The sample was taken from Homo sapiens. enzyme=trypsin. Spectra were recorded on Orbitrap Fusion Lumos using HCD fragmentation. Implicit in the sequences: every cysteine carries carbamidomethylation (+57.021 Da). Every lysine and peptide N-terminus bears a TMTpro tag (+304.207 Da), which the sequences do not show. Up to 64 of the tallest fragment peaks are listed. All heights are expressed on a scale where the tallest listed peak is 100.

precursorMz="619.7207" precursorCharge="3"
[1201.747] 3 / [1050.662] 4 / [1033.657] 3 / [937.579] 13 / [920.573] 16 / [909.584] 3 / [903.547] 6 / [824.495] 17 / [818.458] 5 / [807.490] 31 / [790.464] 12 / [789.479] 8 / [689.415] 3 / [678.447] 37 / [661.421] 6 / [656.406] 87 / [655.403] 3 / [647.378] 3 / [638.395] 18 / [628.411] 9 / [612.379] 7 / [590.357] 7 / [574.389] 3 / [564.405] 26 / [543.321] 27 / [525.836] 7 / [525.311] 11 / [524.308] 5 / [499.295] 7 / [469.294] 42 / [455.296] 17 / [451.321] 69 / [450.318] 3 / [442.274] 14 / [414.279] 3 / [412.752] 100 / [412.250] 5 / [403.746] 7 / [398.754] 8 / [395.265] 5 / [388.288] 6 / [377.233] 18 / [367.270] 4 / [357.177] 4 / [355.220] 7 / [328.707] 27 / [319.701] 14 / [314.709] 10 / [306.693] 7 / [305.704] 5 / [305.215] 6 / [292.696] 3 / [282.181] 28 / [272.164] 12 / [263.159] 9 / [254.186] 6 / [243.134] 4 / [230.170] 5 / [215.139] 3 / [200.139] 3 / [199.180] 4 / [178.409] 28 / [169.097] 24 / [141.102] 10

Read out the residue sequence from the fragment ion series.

Precursor at m/z 619.7207 and 3+, hence neutral mass 1856.140 Da.

y ladder, read from the C-terminal end, beginning with water plus a proton (19.018):
y1 451.321: +432.303 = K(+304.21)
y2 564.405: +113.084 = L/I
y3 678.447: +114.042 = N
y4 807.490: +129.043 = E
y5 920.573: +113.083 = L/I
y6 1033.657: +113.084 = L/I
y8 1201.747: +168.090 = tentatively A + P, order unknown
From the last y ion to the whole peptide (MH+): 655.40 = a gap (residues unknown)

b series, read from the N-terminus, starting from a proton (1.007):
b1 442.274: +441.267 = H with the terminal +304.21
b2 543.321: +101.047 = T
b3 656.406: +113.085 = L/I
b5 824.495: +168.089 = tentatively A + P, order unknown
b6 937.579: +113.084 = L/I
b7 1050.662: +113.083 = L/I

These steps get as far as HTL<gap 168.089>LLENLK, leaving the gaps open. I and L are not distinguished.

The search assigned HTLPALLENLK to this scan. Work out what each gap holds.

PA accounts for the 168.089 gap (calc. 168.090).
Calculated mass 1856.138 Da; observed 1856.140 Da.

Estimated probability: 99%
Assigned peaks:
451.321	y1
564.405	y2
678.447	y3
807.490	y4
920.573	y5
1033.657	y6
1201.747	y8
442.274	b1
543.321	b2
272.164	b2 2+
656.406	b3
328.707	b3 2+
377.233	b4 2+
824.495	b5
412.752	b5 2+
937.579	b6
469.294	b6 2+
1050.662	b7
525.836	b7 2+
590.357	b8 2+
647.378	b9 2+
661.421	y3-NH3
789.479	y4-H2O
790.464	y4-NH3
903.547	y5-NH3
525.311	b2-H2O
263.159	b2-H2O 2+
638.395	b3-H2O
319.701	b3-H2O 2+
403.746	b5-H2O 2+
414.279	a1
628.411	a3
909.584	a6
141.102	int(PA-CO)
169.097	int(PA)
215.139	int(TL)
243.134	int(LE)
282.181	int(LPA)
357.177	int(LEN)
395.265	int(LPAL)
524.308	int(PALLE)
305.215	intact tag